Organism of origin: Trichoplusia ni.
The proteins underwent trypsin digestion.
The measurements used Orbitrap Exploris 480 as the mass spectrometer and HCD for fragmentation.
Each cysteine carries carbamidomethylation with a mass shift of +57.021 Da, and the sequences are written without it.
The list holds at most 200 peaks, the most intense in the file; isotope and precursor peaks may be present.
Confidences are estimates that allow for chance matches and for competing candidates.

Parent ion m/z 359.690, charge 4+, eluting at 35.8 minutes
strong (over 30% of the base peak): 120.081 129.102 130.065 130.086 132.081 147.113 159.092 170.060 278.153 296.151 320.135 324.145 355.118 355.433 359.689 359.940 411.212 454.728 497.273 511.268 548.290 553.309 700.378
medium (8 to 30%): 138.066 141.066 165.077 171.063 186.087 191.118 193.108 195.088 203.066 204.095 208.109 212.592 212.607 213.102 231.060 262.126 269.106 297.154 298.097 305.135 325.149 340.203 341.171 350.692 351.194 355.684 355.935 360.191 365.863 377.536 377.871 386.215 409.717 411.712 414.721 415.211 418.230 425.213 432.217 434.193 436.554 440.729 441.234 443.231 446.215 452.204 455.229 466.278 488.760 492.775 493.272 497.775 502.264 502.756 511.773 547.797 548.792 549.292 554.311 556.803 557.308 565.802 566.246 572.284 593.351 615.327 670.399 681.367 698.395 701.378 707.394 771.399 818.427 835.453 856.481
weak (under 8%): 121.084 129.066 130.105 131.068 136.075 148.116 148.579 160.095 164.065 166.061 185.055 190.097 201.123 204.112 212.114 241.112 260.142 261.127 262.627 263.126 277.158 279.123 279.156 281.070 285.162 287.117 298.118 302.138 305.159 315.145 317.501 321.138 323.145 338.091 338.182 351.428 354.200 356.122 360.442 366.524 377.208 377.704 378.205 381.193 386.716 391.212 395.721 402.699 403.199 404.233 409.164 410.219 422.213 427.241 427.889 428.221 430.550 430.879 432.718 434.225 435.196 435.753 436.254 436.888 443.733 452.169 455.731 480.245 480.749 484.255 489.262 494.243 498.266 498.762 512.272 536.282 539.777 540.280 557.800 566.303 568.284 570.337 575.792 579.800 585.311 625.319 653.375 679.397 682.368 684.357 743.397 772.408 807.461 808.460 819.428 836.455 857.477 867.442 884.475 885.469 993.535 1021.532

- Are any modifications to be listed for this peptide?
  No, none to report.

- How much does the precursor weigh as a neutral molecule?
  1434.731 Da, from (m/z − 1.00728) × 4.

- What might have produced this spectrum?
  HWQNVRSLHMK (confidence 99%)

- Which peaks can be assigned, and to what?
  * 129.102 = y1-H2O
* 130.086 = y1-NH3
* 130.105 = y1-H2O+i
* 147.113 = y1
* 148.116 = y1+i
* 159.092 = imm(W)
* 160.095 = imm(W)+i
* 201.123 = internal SL
* 208.109 = y3^2
* 241.112 = internal HM-CO
* 260.142 = y2-H2O
* 261.127 = y2-NH3
* 269.106 = internal HM
* 278.153 = y2
* 279.156 = y2+i
* 296.151 = a2
* 297.154 = a2+i
* 315.145 = internal WQ
* 324.145 = b2
* 325.149 = b2+i
* 338.182 = internal SLH
* 355.433 = parent-NH3^4
* 355.684 = parent-NH3^4+i
* 355.935 = parent-NH3^4+2i
* 359.689 = parent^4
* 359.940 = parent^4+i
* 360.191 = parent^4+2i
* 360.442 = parent^4+3i
* 377.208 = y6-H2O^2
* 377.704 = y6-NH3^2
* 378.205 = y6-NH3^2+i
* 386.215 = y6^2
* 386.716 = y6^2+i
* 402.699 = b6-NH3^2
* 403.199 = b6-NH3^2+i
* 411.212 = b6^2
* 411.712 = b6^2+i
* 415.211 = y3
* 427.241 = y7-NH3^2
* 430.550 = b10^3
* 434.193 = b3-H2O
* 435.196 = b3-H2O+i
* 435.753 = y7^2
* 436.254 = y7^2+i
* 446.215 = b7-NH3^2
* 452.204 = b3
* 454.728 = b7^2
* 455.229 = b7^2+i
* 455.731 = b7^2+2i
* 484.255 = y8-NH3^2
* 492.775 = y8^2
* 493.272 = y8^2+i
* 502.264 = b8-H2O^2
* 502.756 = b8-NH3^2
* 511.268 = b8^2
* 511.773 = b8^2+i
* 512.272 = b8^2+2i
* 547.797 = y9-H2O^2
* 548.290 = y9-NH3^2
* 548.792 = y9-NH3^2+i
* 549.292 = y9-NH3^2+2i
* 556.803 = y9^2
* 557.308 = y9^2+i
* 566.246 = b4
* 579.800 = b9^2
* 615.327 = y5
* 993.535 = a8
* 1021.532 = b8

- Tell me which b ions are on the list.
  b2, b3, b4, b6, b7, b8, b9 and b10.